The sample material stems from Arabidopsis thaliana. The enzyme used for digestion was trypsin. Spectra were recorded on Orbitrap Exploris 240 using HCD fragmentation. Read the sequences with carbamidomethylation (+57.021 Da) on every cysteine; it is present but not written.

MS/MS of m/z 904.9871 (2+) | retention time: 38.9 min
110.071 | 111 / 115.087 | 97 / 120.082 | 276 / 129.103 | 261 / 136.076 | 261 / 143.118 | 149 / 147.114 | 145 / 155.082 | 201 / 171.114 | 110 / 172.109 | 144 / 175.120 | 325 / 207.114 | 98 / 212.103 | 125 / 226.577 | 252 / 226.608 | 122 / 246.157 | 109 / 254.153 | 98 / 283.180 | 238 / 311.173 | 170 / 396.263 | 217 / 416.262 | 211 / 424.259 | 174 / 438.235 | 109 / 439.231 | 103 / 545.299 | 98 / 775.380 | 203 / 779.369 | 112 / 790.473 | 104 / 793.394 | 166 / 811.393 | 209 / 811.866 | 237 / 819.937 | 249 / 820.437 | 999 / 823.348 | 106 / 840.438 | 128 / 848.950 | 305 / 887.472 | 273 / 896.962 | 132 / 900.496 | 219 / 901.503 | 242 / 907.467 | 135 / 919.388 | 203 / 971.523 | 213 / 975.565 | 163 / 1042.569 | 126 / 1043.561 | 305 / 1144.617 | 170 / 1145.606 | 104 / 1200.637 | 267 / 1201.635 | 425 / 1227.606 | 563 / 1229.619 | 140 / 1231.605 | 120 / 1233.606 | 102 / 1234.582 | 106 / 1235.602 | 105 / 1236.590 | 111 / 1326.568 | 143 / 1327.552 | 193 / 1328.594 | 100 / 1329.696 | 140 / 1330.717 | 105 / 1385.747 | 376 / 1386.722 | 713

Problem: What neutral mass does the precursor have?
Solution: 1807.960 Da [(m/z − 1.00728) × 2].

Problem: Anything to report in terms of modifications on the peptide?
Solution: Modifications to report: none.

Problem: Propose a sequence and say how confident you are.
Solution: IGPGVGQGTAAGQAVEGIAR, 99%

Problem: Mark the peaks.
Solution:
| m/z | ion |
|---|---|
| 143.12 | a2 |
| 171.11 | b2 |
| 175.12 | y1 |
| 212.10 | int(GPG) |
| 246.16 | y2 |
| 254.15 | int(PGV) |
| 311.17 | int(GPGV) |
| 396.26 | a5 |
| 416.26 | y4 |
| 424.26 | b5 |
| 439.23 | int(PGVGQ) |
| 545.30 | y5 |
| 819.94 | y18^2 |
| 820.44 | b10-H2O |
| 900.50 | y9 |
| 901.50 | y9+i |
| 971.52 | y10 |
| 1042.57 | y11 |
| 1200.64 | y13 |

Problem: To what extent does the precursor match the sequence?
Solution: Taking 904.9843 as the calculated m/z, the error equals +3.1 ppm.